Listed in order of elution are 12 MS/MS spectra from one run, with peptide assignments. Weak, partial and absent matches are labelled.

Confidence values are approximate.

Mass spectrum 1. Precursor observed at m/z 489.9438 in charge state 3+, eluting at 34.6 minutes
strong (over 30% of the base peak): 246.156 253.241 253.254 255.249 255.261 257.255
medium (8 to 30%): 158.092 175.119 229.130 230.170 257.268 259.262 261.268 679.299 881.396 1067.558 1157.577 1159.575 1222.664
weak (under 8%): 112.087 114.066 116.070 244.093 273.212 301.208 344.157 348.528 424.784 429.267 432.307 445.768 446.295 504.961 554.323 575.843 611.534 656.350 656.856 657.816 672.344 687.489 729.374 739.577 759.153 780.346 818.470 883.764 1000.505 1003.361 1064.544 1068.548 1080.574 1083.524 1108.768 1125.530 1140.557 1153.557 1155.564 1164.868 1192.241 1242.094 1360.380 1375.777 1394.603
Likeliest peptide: [TMT6plex]-K[TMT6plex]TTSSSGN[Deamidated]AR
P(correct): 99%
Matched intensity: 30% | From protein: Protein transport protein SEC61 subunit beta (MGAL_10B027958, A0A8B6HF43) | Protein's organism: Mytilus galloprovincialis
Fragment ions: 112.09 Imm-R-NH3, 158.09 y1-NH3, 175.12 y1, 229.13 y2-NH3, 230.17 intact tag, 244.09 int. GN[Deamidated]A, 246.16 y2, 344.16 y3-NH3, 554.32 b7²⁺, 679.30 y7, 780.35 y8, 881.40 y9, 1222.66 b8

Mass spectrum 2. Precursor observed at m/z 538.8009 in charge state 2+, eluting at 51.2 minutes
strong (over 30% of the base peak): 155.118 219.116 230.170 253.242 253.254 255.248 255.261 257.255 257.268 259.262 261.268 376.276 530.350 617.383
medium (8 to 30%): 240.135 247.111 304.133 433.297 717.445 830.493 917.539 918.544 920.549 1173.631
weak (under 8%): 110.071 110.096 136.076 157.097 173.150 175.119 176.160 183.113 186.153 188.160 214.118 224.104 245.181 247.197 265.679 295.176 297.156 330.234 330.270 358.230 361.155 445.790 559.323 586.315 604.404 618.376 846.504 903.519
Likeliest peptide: M[Oxidation]VGGVSPGK[TMT6plex]
P(correct): 99%
Matched intensity: 30% | From protein: Succinate--CoA ligase [ADP/GDP-forming] subunit alpha, mitochondrial (MGAL_10B010943, A0A8B6FPV0) | Protein's organism: Mytilus galloprovincialis
Fragment ions: 183.11 b2-CH4SO, 214.12 int. VGG, 219.12 a2, 230.17 intact tag, 240.14 b3-CH4SO, 247.11 b2, 297.16 b4-CH4SO, 304.13 b3, 361.16 b4, 376.28 y1, 433.30 y2, 530.35 y3, 617.38 y4, 830.49 y7

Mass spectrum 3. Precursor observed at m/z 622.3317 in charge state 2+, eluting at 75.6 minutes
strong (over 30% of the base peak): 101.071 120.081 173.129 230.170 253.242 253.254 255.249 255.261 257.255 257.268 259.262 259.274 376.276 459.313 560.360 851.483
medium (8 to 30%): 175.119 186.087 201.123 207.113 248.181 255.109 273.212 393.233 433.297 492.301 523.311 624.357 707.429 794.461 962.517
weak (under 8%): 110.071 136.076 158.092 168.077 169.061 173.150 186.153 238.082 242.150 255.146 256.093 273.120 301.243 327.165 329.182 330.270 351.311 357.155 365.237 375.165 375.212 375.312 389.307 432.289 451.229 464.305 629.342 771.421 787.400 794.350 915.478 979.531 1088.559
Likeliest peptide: SLQGSFTM[Oxidation]K[TMT6plex]
P(correct): 85%
Matched intensity: 41%
Fragment ions: 101.07 Imm-Q, 120.08 Imm-F, 173.13 a2, 201.12 b2, 230.17 intact tag, 329.18 b3, 376.28 y1, 459.31 y2-CH4SO, 523.31 y2, 560.36 y3-CH4SO, 624.36 y3, 707.43 y4-CH4SO, 771.42 y4, 794.46 y5-CH4SO, 851.48 y6-CH4SO, 915.48 y6

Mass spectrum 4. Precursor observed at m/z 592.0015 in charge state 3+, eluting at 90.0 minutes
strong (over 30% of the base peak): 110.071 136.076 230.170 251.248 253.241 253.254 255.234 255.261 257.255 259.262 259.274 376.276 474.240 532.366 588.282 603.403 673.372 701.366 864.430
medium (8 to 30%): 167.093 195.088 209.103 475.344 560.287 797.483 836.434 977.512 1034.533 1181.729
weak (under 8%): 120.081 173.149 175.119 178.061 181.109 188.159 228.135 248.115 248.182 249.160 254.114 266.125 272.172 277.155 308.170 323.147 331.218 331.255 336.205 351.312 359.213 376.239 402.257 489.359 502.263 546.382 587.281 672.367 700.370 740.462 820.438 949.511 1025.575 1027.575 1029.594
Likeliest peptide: [TMT6plex]-EN[Deamidated]NIYLGHAGVK[TMT6plex]
P(correct): 98%
Matched intensity: 66%
Fragment ions: 110.07 Imm-H, 136.08 Imm-Y, 167.09 int. GH-CO, 181.11 int. HA-CO, 195.09 int. GH, 209.10 int. HA, 228.14 int. NI, 230.17 intact tag, 249.16 int. IY-CO, 266.13 int. GHA, 277.16 int. IY, 308.17 int. LGH, 323.15 int. GHAG, 331.22 a1, 359.21 b1, 376.28 y1, 474.24 b2, 475.34 y2, 532.37 y3, 560.29 a3, 588.28 b3, 603.40 y4, 673.37 a4, 701.37 b4, 740.46 y5, 797.48 y6, 836.43 a5, 864.43 b5, 977.51 b6, 1034.53 b7

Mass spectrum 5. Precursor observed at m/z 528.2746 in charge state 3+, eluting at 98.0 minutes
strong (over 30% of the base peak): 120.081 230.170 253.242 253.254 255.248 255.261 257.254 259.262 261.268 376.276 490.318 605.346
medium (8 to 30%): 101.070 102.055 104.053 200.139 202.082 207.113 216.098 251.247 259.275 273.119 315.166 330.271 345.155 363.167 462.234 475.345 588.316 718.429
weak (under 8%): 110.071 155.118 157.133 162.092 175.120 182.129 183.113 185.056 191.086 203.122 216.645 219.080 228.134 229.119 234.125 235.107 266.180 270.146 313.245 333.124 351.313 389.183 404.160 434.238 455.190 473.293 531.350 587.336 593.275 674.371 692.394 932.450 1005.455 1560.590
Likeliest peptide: FSQVMSNALDNK[TMT6plex]
P(correct): 99%
Matched intensity: 49% | From protein: Small ribosomal subunit protein uS13 (MGAL_10B015393, A0A8B6G0N3) | Protein's organism: Mytilus galloprovincialis
Fragment ions: 101.07 Imm-Q, 104.05 Imm-M, 120.08 Imm-F, 207.11 a2, 230.17 intact tag, 235.11 b2, 273.12 int. SNA, 315.17 int. SQV, 333.12 int. MSN, 345.16 b3-H2O, 363.17 b3, 376.28 y1, 404.16 int. MSNA, 434.24 a4, 462.23 b4, 473.29 y2-NH3, 490.32 y2, 587.34 y3-H2O, 588.32 y3-NH3, 593.28 b5, 605.35 y3, 718.43 y4

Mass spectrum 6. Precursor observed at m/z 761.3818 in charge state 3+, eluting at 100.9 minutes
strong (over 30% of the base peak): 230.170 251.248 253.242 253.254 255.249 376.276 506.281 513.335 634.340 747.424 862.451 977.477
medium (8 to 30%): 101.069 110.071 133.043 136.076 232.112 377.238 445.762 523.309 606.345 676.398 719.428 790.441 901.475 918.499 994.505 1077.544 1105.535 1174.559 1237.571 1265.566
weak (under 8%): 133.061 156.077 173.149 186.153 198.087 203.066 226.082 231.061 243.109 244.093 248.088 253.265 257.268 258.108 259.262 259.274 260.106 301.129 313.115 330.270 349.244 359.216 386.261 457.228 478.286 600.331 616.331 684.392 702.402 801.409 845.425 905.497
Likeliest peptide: [TMT6plex]-FEQIDN[Deamidated]QC[Carbamidomethyl]VQNYHK[TMT6plex]
P(correct): 99%
Matched intensity: 66% | From protein: Hemicentin (MGAL_10B080493, A0A8B6D6P0) | Protein's organism: Mytilus galloprovincialis
Fragment ions: 110.07 Imm-H, 133.04 Imm-C(cam), 136.08 Imm-Y, 203.07 int. DN[Deamidated]-CO, 230.17 intact tag, 231.06 int. DN[Deamidated], 232.11 int. C[Carbamidomethyl]V-CO, 243.11 int. QN, 244.09 int. N[Deamidated]Q, 258.11 int. EQ, 260.11 int. C[Carbamidomethyl]V, 301.13 int. YH, 349.24 a1, 376.28 y1, 377.24 b1, 478.29 a2, 506.28 b2, 513.34 y2, 606.35 a3, 616.33 b3-H2O, 634.34 b3, 676.40 y3, 719.43 a4, 747.42 b4, 790.44 y4, 845.43 b5-NH3, 862.45 b5, 901.48 y5-NH3, 918.50 y5, 977.48 b6, 1077.54 a7, 1105.54 b7, 1237.57 a8, 1265.57 b8

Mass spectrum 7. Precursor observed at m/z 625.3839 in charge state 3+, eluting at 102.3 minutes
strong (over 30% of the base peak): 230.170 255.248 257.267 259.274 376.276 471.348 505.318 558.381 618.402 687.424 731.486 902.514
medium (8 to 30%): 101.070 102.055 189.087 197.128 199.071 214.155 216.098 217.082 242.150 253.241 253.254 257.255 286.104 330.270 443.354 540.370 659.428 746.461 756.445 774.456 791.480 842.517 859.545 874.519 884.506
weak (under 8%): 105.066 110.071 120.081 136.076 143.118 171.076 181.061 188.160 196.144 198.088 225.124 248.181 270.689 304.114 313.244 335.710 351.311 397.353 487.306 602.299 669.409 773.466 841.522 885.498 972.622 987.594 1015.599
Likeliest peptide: K[TMT6plex]ISESQIQLLEK[TMT6plex]
P(correct): 98%
Matched intensity: 71% | From protein: Vitellogenin (MGAL_10B083961, A0A8B6F3S5) | Protein's organism: Mytilus galloprovincialis
Fragment ions: 101.07 Imm-Q, 102.06 Imm-E, 189.09 int. SE-CO, 198.09 int. SQ-H2O, 199.07 int. SE-H2O, 214.16 int. QI-CO, 216.10 int. SQ, 217.08 int. SE, 230.17 intact tag, 242.15 int. QI, 270.69 b3-H2O²⁺, 286.10 int. SES-H2O, 304.11 int. SES, 330.27 a1, 376.28 y1, 443.35 a2, 471.35 b2, 487.31 y2-H2O, 505.32 y2, 540.37 b3-H2O, 558.38 b3, 618.40 y3, 659.43 a4, 669.41 b4-H2O, 687.42 b4, 731.49 y4, 746.46 a5, 756.45 b5-H2O, 774.46 b5, 842.52 y5-NH3, 859.55 y5, 874.52 a6, 884.51 b6-H2O, 902.51 b6, 972.62 y6, 1015.60 b7

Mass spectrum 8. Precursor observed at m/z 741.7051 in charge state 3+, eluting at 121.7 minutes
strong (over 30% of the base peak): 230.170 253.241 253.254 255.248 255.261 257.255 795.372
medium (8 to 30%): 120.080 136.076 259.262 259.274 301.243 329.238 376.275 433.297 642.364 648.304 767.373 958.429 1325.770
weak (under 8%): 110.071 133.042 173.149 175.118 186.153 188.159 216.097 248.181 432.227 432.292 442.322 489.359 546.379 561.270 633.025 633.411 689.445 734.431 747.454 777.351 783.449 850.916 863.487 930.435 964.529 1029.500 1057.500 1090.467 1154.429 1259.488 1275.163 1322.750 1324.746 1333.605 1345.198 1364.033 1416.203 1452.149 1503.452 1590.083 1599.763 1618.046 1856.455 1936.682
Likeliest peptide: [TMT6plex]-SDESFYVC[Carbamidomethyl]SATNSIGK[TMT6plex]
P(correct): 99%
Matched intensity: 35% | From protein: Hemicentin (MGAL_10B047027, A0A8B6FU41) | Protein's organism: Mytilus galloprovincialis | Termini: one end was not made by the enzyme
Fragment ions: 120.08 Imm-F, 133.04 Imm-C(cam), 136.08 Imm-Y, 230.17 intact tag, 376.28 y1, 432.23 b2, 433.30 y2, 546.38 y3, 561.27 b3, 633.41 y4, 648.30 b4, 747.45 y5, 767.37 a5, 795.37 b5, 930.44 a6, 958.43 b6, 1029.50 a7, 1057.50 b7

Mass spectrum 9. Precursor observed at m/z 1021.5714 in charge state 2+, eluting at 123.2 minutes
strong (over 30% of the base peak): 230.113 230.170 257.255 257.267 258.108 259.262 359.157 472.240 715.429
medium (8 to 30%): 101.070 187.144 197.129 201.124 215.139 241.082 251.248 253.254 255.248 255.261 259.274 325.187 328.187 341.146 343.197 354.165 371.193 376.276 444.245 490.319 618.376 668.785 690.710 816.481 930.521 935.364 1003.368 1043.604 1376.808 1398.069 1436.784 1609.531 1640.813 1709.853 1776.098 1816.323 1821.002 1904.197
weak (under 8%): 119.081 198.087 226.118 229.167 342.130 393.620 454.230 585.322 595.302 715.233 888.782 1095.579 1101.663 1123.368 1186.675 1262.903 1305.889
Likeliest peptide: ITQEIVDISLNTPQNK[TMT6plex]
P(correct): 99%
Matched intensity: 45% | From protein: Uncharacterized protein (MGAL_10B092382B, A0A8B6HP92) | Protein's organism: Mytilus galloprovincialis
Fragment ions: 101.07 Imm-Q, 187.14 a2, 197.13 b2-H2O, 215.14 b2, 230.17 intact tag, 325.19 b3-H2O, 328.19 int. IVD, 341.15 int. TQE-H2O, 343.20 b3, 359.16 int. TQE, 371.19 int. QEI, 376.28 y1, 444.25 a4, 454.23 b4-H2O, 472.24 b4, 490.32 y2, 585.32 b5, 618.38 y3, 715.43 y4, 816.48 y5, 930.52 y6, 1043.60 y7

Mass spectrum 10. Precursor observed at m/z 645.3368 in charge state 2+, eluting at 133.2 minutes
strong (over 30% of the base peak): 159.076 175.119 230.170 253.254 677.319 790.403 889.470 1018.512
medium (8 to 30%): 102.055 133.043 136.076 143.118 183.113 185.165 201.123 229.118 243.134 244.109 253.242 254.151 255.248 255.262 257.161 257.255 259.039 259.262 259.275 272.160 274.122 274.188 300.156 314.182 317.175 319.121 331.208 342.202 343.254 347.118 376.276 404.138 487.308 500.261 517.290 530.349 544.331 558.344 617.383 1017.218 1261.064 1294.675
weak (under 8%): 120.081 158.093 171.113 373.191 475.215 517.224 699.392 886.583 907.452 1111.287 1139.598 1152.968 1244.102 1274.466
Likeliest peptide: TGIEVLC[Carbamidomethyl]WGVR
P(correct): 99%
Matched intensity: 61%
Fragment ions: 102.06 Imm-E, 133.04 Imm-C(cam), 143.12 int. GI-CO, 158.09 y1-NH3, 159.08 b2, 171.11 int. GI, 175.12 y1, 201.12 int. EV-CO, 229.12 int. EV, 243.13 int. IE, 244.11 int. WG, 254.15 b3-H2O, 257.16 y2-NH3, 272.16 b3, 274.12 int. LC[Carbamidomethyl], 274.19 y2, 300.16 int. GIE, 314.18 y3-NH3, 319.12 int. C[Carbamidomethyl]W-CO, 331.21 y3, 342.20 int. IEV, 347.12 int. C[Carbamidomethyl]W, 373.19 int. VLC[Carbamidomethyl], 404.14 int. C[Carbamidomethyl]WG, 500.26 y4-NH3, 517.22 int. LC[Carbamidomethyl]WG, 517.29 y4, 677.32 y5, 790.40 y6, 889.47 y7, 1018.51 y8

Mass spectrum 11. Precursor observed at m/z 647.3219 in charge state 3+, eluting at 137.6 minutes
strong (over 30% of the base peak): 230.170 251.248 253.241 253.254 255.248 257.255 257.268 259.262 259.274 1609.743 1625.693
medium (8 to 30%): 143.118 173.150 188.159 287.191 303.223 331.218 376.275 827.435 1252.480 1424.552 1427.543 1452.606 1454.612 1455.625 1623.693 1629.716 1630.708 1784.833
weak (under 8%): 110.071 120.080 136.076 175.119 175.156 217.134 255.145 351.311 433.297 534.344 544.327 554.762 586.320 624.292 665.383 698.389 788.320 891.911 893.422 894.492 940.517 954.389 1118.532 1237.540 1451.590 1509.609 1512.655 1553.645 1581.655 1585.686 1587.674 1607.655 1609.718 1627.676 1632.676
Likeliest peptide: [TMT6plex]-TPFQEYEEMTGK[TMT6plex] with a sodium ion in place of a proton (+21.982 Da); the site is not settled
P(correct): 40%
Fragment ions: 120.08 Imm-F, 136.08 Imm-Y, 230.17 intact tag, 303.22 a1, 331.22 b1, 376.28 y1, 433.30 y2, 534.34 y3, 554.76 y7²⁺, 665.38 y4, 1609.74 y11

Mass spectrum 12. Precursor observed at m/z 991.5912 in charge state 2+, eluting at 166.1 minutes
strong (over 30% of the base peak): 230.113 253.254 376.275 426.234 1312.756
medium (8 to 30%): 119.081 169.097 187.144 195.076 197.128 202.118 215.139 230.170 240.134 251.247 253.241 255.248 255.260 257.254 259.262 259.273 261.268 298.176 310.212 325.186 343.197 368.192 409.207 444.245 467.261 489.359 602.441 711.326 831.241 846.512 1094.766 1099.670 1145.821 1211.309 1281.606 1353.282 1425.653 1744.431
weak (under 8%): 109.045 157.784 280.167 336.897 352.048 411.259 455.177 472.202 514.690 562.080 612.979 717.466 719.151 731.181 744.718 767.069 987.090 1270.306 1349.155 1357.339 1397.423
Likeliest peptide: TQITILPAAQVEDLIK[TMT6plex]
P(correct): 99%
Matched intensity: 40%
Fragment ions: 202.12 a2, 230.11 b2, 230.17 intact tag, 240.13 int. PAA, 325.19 b3-H2O, 343.20 b3, 368.19 int. PAAQ, 376.28 y1, 426.23 b4-H2O, 444.25 b4, 467.26 int. PAAQV, 472.20 int. QVED, 489.36 y2, 602.44 y3, 717.47 y4, 846.51 y5, 1312.76 y10

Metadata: This one is from Mytilus galloprovincialis. Conditions of this sample: material: oocytes; multiplexed conditions: seawater control, DMSO 1.5 M, ethylene glycol 1.5 M, each cryoprotectant with flash freezing or monitored slow freezing; fraction: 4. Peptides were generated by digestion with trypsin. The instrument was LTQ Orbitrap Elite.